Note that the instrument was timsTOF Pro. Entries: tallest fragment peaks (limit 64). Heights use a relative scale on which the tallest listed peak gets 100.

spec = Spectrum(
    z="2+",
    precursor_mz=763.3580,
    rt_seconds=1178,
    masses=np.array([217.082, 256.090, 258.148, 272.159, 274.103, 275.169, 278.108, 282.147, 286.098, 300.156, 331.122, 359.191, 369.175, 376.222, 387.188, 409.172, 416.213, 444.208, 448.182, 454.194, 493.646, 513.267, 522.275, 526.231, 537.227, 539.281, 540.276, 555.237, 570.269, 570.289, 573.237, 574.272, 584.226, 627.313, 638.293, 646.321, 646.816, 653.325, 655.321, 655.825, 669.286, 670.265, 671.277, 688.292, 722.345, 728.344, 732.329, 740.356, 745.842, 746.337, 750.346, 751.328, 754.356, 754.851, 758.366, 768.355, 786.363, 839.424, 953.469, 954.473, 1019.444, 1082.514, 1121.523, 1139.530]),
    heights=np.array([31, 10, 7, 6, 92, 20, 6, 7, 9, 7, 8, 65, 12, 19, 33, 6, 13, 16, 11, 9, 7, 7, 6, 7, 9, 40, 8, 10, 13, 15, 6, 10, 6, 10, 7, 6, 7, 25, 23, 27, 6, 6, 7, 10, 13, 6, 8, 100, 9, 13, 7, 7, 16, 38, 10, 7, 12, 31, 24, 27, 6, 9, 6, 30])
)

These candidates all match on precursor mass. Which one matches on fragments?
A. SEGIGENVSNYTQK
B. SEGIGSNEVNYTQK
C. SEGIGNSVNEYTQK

Option A.

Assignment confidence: confident, 99%
Fragment assignments: [(740.356, "y6"), (274.103, "b3"), (359.191, "y3-NH3"), (539.281, "y4"), (754.851, "precursor-NH3++"), (387.188, "b4"), (217.082, "b2"), (839.424, "y7"), (1139.530, "y10"), (655.825, "y12++ isotope"), (954.473, "y8 isotope"), (653.325, "y5"), (953.469, "y8"), (655.321, "y12++"), (275.169, "y2"), (376.222, "y3"), (754.356, "precursor-H2O++"), (444.208, "b5"), (722.345, "y6-H2O"), (416.213, "a5"), (570.269, "y10++"), (786.363, "b8"), (369.175, "b4-H2O"), (758.366, "a8"), (555.237, "b6-H2O"), (256.090, "b3-H2O"), (1082.514, "y9"), (282.147, "int(EGI-H2O)"), (300.156, "int(EGI)"), (258.148, "y2-NH3"), (768.355, "b8-H2O"), (646.816, "y12-NH3++"), (670.265, "b7-NH3"), (646.321, "y12-H2O++"), (669.286, "b7-H2O"), (1121.523, "y10-H2O")]